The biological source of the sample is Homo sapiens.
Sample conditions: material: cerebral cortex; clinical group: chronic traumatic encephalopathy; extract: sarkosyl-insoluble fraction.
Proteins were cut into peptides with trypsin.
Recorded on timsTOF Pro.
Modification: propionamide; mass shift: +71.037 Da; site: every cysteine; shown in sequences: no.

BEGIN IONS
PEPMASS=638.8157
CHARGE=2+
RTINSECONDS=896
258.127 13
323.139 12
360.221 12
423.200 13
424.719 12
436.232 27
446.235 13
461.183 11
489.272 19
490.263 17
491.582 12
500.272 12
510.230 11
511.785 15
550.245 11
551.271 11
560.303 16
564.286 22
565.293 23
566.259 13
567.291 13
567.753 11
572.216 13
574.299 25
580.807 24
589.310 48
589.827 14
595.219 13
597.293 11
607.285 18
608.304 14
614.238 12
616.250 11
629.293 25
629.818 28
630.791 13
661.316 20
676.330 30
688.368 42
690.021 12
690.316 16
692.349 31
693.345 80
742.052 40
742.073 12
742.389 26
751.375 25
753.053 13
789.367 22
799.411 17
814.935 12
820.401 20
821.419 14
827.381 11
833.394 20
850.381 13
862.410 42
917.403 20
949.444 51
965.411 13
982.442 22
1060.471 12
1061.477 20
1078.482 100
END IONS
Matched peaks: y3 = 360.221; y4 = 489.272; y5 = 560.303; y6 = 688.368; y7 = 862.410; y8 = 949.444; y9 = 1078.482; b8 = 917.403; y7-NH3++ = 423.200; y9-H2O = 1060.471; precursor-H2O++ = 629.818; int. SCQA = 461.183
Matches:
  VVESCQAEVNK, high
Modifications: only the fixed ones | Explained intensity: 27% | Bond coverage: 7 of 10 | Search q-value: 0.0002 | Measured neutral mass: 1275.617 Da | Order not fixed by the main ion series: V9-K11